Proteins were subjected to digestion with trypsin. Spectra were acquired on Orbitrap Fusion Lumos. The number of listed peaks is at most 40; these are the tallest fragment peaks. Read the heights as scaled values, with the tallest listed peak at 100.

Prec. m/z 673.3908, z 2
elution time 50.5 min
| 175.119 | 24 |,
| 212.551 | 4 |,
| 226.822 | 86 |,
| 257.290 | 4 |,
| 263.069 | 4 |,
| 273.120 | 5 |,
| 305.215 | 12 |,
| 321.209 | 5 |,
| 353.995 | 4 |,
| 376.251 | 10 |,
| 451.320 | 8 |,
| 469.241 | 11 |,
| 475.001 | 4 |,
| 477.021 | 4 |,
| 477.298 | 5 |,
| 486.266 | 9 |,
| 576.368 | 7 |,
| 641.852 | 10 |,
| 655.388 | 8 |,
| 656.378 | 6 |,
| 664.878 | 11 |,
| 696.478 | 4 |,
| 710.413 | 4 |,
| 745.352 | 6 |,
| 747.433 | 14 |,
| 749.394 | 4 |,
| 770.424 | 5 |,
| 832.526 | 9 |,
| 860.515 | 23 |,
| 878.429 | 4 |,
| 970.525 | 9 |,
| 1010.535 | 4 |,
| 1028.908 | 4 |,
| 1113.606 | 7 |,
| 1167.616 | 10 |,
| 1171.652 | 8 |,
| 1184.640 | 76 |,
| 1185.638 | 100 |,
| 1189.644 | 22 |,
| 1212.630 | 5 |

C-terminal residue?
R, arginine.

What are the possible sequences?
[TMTpro]-ATVNGLPVDR
Probability correct: 0.99

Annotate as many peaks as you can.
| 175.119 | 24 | [y(1)],
| 212.551 | 4 | [?],
| 226.822 | 86 | [?],
| 257.290 | 4 | [?],
| 263.069 | 4 | [?],
| 273.120 | 5 | [y(2)-NH3],
| 305.215 | 12 | [tag ion],
| 321.209 | 5 | [?],
| 353.995 | 4 | [?],
| 376.251 | 10 | [b(1)],
| 451.320 | 8 | [?],
| 469.241 | 11 | [y(4)-NH3],
| 475.001 | 4 | [?],
| 477.021 | 4 | [?],
| 477.298 | 5 | [b(2)],
| 486.266 | 9 | [y(4)],
| 576.368 | 7 | [b(3)],
| 641.852 | 10 | [?],
| 655.388 | 8 | [?],
| 656.378 | 6 | [y(6)],
| 664.878 | 11 | [prec-NH3++],
| 696.478 | 4 | [?],
| 710.413 | 4 | [?],
| 745.352 | 6 | [?],
| 747.433 | 14 | [b(5)],
| 749.394 | 4 | [?],
| 770.424 | 5 | [y(7)],
| 832.526 | 9 | [a(6)],
| 860.515 | 23 | [b(6)],
| 878.429 | 4 | [?],
| 970.525 | 9 | [y(9)],
| 1010.535 | 4 | [?],
| 1028.908 | 4 | [?],
| 1113.606 | 7 | [?],
| 1167.616 | 10 | [?],
| 1171.652 | 8 | [b(9)],
| 1184.640 | 76 | [?],
| 1185.638 | 100 | [?],
| 1189.644 | 22 | [?],
| 1212.630 | 5 | [?]

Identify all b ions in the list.
b1, b2, b3, b5, b6 and b9.

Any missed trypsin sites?
Zero missed sites.

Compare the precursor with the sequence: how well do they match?
The computed m/z is 673.3916; the error is therefore -1.2 ppm.